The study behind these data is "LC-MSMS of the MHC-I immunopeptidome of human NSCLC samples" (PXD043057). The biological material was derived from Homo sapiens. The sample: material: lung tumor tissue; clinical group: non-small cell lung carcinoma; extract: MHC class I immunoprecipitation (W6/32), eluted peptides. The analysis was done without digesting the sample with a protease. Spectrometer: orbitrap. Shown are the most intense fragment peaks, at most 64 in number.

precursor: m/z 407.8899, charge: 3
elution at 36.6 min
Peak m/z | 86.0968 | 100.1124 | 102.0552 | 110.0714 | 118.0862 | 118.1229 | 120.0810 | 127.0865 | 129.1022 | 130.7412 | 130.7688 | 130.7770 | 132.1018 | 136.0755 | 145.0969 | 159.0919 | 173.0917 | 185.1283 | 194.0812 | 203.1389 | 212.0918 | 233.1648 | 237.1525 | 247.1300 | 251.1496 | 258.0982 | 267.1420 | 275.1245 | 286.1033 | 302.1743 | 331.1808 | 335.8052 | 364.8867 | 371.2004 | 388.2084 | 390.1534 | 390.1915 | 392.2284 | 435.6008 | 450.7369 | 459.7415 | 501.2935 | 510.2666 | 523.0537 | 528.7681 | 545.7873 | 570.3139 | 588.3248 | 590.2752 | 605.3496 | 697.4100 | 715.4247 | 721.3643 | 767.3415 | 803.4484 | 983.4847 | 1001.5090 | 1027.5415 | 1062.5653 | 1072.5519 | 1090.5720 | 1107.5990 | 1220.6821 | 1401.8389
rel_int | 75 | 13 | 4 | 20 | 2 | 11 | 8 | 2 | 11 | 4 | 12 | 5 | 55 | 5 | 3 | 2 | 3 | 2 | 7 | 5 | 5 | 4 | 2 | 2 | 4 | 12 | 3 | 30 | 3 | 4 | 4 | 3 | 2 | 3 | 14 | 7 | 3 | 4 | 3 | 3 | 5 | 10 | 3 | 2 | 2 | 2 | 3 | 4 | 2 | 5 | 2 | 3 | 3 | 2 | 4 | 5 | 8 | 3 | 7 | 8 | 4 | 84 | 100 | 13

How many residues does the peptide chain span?
It contains 11 residues.

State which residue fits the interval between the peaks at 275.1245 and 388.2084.
Taking the difference yields 113.0839, in agreement with leucine or isoleucine (L/I), residue mass 113.0841.

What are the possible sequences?
- HHILSKSDTAL [99%]

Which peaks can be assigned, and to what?
132.1018: y(1); 203.1389: y(2); 721.3643: y(7); 275.1245: b(2); 388.2084: b(3); 501.2935: b(4); 251.1496: b(4)^2+; 588.3248: b(5); 803.4484: b(7); 459.7415: b(8)^2+; 510.2666: b(9)^2+; 1090.5720: b(10); 545.7873: b(10)^2+; 185.1283: y(2)-H2O; 570.3139: b(5)-H2O; 450.7369: b(8)-H2O^2+; 1001.5090: b(9)-H2O; 1072.5519: b(10)-H2O; 247.1300: a(2); 1062.5653: a(10); 145.0969: internal TA-CO; 173.0917: internal TA; 86.0968: imm. L/I; 110.0714: imm. H

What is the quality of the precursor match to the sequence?
Calculation gives m/z 407.8911, hence an error of -2.8 ppm.

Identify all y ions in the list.
y1, y2 and y7.